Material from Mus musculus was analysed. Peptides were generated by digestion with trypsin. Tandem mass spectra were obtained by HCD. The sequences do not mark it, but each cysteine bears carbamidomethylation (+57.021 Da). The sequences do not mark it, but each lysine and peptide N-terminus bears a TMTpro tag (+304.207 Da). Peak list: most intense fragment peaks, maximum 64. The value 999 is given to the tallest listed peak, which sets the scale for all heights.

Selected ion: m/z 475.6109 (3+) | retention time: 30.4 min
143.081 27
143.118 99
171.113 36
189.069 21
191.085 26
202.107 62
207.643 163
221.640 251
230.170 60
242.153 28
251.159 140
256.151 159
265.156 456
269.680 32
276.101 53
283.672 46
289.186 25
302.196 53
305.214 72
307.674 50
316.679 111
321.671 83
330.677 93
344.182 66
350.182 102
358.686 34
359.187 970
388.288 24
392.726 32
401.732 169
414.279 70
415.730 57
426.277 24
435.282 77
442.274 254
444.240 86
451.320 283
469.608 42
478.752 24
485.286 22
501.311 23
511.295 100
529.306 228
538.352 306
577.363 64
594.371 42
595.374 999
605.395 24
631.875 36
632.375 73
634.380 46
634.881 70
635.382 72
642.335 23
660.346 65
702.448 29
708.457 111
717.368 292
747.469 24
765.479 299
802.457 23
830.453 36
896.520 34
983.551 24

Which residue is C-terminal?
K (lysine).

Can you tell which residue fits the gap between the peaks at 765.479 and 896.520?
Spacing 131.041 -> methionine (M), residue mass 131.040.

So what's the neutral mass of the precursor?
First m/z − 1.00728, then × 3: 1423.811 Da.

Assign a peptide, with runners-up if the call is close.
{"HSMGLGSK": 0.99}

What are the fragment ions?
GL-CO internal (143.118), GL internal (171.113), MG internal (189.069), b1(2+) (221.640), b2-H2O(2+) (256.151), b2(2+) (265.156), y2(2+) (269.680), SMG internal (276.101), y3-H2O(2+) (289.186), tag ion (305.214), b3-H2O(2+) (321.671), b3(2+) (330.677), b4-H2O(2+) (350.182), b4(2+) (359.187), a1 (414.279), b5(2+) (415.730), b1 (442.274), b6(2+) (444.240), y1 (451.320), precursor-H2O(3+) (469.608), b7-H2O(2+) (478.752), a2 (501.311), b2-H2O (511.295), b2 (529.306), y2 (538.352), y3-H2O (577.363), y3 (595.374), b3-H2O (642.335), b3 (660.346), y4 (708.457), b4 (717.368), y5-H2O (747.469), y5 (765.479), a5 (802.457), b5 (830.453), y6 (896.520), y7 (983.551)